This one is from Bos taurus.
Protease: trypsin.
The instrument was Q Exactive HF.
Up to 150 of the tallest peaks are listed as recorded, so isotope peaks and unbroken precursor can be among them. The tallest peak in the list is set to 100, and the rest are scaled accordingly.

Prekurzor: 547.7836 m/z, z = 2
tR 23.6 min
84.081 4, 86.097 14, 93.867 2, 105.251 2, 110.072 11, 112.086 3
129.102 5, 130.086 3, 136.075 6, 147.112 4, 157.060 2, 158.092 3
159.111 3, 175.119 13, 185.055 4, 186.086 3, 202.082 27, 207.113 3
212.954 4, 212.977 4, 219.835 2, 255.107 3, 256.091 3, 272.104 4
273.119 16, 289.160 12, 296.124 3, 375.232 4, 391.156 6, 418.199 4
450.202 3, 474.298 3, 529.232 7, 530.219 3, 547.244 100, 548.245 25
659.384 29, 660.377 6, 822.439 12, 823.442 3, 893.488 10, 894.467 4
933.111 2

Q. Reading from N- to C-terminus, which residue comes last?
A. Residue: arginine (R).

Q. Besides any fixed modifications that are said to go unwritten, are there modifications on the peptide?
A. No modification to report.

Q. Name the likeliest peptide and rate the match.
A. SNAYGQVTVR
Certainty: 0.99

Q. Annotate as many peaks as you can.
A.
| m/z | ion |
|---|---|
| 175.119 | y_1+ |
| 375.232 | y_3+ |
| 474.298 | y_4+ |
| 659.384 | y_6+ |
| 822.439 | y_7+ |
| 893.488 | y_8+ |
| 202.082 | b_2+ |
| 273.119 | b_3+ |
| 158.092 | y_1-NH3+ |
| 185.055 | b_2-NH3+ |
| 255.107 | b_3-H2O+ |
| 256.091 | b_3-NH3+ |
| 186.086 | int NA |
| 112.086 | R-NH3 immonium |
| 136.075 | Y immonium |
| 823.442 | y_7+ isotope |

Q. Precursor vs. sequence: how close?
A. Against the calculated m/z of 547.7831, the error is +0.9 ppm.

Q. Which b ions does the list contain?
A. b2 and b3.

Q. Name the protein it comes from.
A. Large ribosomal subunit protein mL45 (MRPL45, F1MEP0), residues 206 to 215.